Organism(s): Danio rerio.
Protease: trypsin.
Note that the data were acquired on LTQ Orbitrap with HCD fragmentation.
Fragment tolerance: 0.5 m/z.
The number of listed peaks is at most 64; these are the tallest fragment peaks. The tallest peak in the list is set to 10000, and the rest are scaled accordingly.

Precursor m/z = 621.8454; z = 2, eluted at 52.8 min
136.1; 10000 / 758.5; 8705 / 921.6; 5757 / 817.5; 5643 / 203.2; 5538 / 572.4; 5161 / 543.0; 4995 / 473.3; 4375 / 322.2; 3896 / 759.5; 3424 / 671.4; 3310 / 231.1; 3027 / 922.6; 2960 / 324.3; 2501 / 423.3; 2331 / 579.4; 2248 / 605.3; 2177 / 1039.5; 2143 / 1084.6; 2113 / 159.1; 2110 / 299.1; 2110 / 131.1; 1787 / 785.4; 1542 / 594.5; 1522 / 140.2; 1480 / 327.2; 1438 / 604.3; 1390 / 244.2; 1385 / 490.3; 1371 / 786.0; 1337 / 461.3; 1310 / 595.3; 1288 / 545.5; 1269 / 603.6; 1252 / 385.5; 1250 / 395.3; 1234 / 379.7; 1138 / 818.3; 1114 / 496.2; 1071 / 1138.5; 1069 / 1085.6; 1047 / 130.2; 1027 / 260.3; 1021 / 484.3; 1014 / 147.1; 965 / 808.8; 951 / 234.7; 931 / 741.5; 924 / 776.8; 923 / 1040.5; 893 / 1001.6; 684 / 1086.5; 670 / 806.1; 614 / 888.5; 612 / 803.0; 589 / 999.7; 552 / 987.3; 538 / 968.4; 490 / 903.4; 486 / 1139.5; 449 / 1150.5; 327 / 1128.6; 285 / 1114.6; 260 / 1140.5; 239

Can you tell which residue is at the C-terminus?
K (lysine).

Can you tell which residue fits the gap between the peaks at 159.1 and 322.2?
That is a gap of 163.1, so it matches tyrosine (Y) (residue mass 163.1).

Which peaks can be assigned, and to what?
131.1 → a2
136.1 → Imm-Y
147.1 → y1
159.1 → b2
322.2 → b3
379.7 → y7++
461.3 → y8++
473.3 → y4
543.0 → y9++
572.4 → y5
671.4 → y6
741.5 → y7-NH3
758.5 → y7
759.5 → y7 isotope
921.6 → y8
922.6 → y8 isotope
1084.6 → y9
1085.6 → y9 isotope

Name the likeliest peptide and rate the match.
SAYYSVVGLRK
Probability correct: 99%
Close rivals: none close

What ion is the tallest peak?
m/z 136.1 is labelled Imm-Y, which refers to the immonium ion of tyrosine.

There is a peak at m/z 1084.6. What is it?
The peak at m/z 1084.6 comes from y9, that is, the last 9 residues (YYSVVGLRK), charge 1+.

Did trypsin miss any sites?
1, after R10.

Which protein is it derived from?
Dolichyl-diphosphooligosaccharide--protein glycosyltransferase subunit 2 isoform X1 (rpn2, A0AC58GPH3), residues 48 to 58.